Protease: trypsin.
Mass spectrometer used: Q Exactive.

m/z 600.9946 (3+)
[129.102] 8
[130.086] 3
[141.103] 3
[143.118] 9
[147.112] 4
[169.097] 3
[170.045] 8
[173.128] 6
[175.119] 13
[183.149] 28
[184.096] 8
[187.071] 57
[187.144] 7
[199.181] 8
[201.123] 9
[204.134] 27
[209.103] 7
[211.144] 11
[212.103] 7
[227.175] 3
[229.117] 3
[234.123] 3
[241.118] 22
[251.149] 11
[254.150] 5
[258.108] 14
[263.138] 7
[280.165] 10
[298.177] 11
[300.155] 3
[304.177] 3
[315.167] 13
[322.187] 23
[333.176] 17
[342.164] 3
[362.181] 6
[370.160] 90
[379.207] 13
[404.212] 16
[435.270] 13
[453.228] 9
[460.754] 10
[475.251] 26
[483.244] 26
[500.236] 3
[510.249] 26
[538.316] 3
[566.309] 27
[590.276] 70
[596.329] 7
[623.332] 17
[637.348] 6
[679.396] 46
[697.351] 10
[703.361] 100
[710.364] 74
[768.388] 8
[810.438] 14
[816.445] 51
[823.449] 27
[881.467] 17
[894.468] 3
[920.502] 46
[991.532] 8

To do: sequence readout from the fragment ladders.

Precursor (3+) at m/z 600.9946: neutral mass 1799.962 Da.

The y ladder begins at 19.018 (water plus a proton) and is read from the C-terminus:
y1 175.119: +156.101 = R
y3 379.207: +204.088 = perhaps F + G (order unknown)
y4 510.249: +131.042 = M
y5 623.332: +113.083 = L/I
y6 710.364: +87.032 = S
y7 823.449: +113.085 = L/I
y8 920.502: +97.053 = P
y9 991.532: +71.030 = A
From the last y ion to the whole peptide (MH+): 809.44 = an unread stretch

The b-ion series, read from the N-terminus, with a start of 1.007 (one proton):
b2 251.149: +250.142 = perhaps H + L/I (order unknown)
b3 322.187: +71.038 = A
b4 435.270: +113.083 = L/I
b5 566.309: +131.039 = M
b6 679.396: +113.087 = L/I
b7 810.438: +131.042 = M
b8 881.467: +71.029 = A

The steps fix {250.142}ALMLMAPLSLM{204.088}R, where a mass stands for residues that they leave open. Read L as L or I.

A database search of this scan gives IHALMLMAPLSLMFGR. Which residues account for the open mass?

The gap of 250.142 is IH, calculated 250.143.
The gap of 204.088 is FG, calculated 204.090.
The peptide's calculated mass is 1799.961 Da.

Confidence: secure, 99%
Peak identities:
| m/z | ion |
|---|---|
| 175.119 | y1 |
| 251.149 | b2 |
| 280.165 | int PLS-H2O |
| 298.177 | int PLS |
| 304.177 | b3-H2O |
| 322.187 | b3 |
| 362.181 | y3-NH3 |
| 379.207 | y3 |
| 435.270 | b4 |
| 453.228 | int HALM |
| 460.754 | y8^2 |
| 510.249 | y4 |
| 538.316 | a5 |
| 566.309 | b5 |
| 623.332 | y5 |
| 679.396 | b6 |
| 710.364 | y6 |
| 810.438 | b7 |
| 823.449 | y7 |
| 881.467 | b8 |
| 920.502 | y8 |
| 991.532 | y9 |